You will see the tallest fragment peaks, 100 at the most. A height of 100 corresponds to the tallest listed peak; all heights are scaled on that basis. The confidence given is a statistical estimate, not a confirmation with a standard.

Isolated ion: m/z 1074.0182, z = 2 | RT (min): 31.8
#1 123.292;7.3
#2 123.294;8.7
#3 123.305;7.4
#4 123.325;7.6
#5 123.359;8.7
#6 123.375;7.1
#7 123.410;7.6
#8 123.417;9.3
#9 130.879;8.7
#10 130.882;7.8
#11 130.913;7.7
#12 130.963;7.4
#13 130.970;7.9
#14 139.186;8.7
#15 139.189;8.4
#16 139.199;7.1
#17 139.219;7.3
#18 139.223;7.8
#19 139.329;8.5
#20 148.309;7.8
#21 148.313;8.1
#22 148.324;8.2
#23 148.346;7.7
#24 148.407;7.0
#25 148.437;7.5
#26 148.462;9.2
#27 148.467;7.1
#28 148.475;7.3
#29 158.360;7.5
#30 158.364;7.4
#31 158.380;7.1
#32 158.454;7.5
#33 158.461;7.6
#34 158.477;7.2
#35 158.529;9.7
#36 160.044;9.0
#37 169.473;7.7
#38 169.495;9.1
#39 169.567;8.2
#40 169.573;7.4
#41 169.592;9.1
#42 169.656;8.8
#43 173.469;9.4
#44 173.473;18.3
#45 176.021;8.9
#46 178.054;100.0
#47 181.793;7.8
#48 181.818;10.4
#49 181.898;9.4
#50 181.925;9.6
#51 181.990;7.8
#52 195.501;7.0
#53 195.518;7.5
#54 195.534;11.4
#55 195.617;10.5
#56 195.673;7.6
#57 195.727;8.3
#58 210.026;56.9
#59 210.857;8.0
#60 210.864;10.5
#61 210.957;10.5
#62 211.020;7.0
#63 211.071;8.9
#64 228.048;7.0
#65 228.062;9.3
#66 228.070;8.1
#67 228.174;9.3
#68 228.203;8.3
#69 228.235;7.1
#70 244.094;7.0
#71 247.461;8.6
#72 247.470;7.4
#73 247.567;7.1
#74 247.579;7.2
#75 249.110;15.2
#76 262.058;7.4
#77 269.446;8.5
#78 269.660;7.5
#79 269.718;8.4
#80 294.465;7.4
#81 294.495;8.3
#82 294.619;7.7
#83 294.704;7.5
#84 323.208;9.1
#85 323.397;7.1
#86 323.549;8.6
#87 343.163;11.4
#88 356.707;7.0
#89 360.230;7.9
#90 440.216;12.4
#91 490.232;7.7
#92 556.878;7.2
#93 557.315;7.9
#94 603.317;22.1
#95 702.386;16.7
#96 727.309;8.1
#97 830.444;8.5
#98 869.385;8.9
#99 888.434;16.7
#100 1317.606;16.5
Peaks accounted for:
249.110  y2+
888.434  y8+
1317.606  y12+
244.094  b3+
343.163  b4+
490.232  b5+
603.317  b6+
702.386  b7+
830.444  b8+
Peptide call: GADVFLVQPTC(+57.02)APVNESLTE (probable, 90%)
Chemical formula: C93H147N23O33S | Theoretical neutral mass: 2146.0252 Da | Bonds covered: 8 of 19 | Protein: Ribose-phosphate pyrophosphokinase (PrsA, Q1Q7H2) | Protein's organism: Kuenenia stuttgartiensis | Measured neutral mass: 2146.022 Da | Specificity: one end was not made by the enzyme | Stretches of unproven order: G1-D3, P9-A12, P13-L18, T19-E20

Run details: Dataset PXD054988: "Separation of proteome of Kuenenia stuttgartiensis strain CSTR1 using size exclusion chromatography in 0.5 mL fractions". Sampled organism(s): Candidatus Kuenenia stuttgartensis. Cell extract of the anammox bacterium Kuenenia stuttgartiensis strain CSTR1 was separated by size exclusion chromatography into 0.5 mL fractions. Each fraction and the crude extract were analysed by shotgun proteomics to map protein elution profiles. Sample details: run type: fraction series; strain: CSTR1; material: cell extract; extract: size exclusion fraction F17 (0.5 mL); fraction: F17. Proteolysis was carried out with trypsin. Instrument: Orbitrap Fusion (fragmentation by HCD).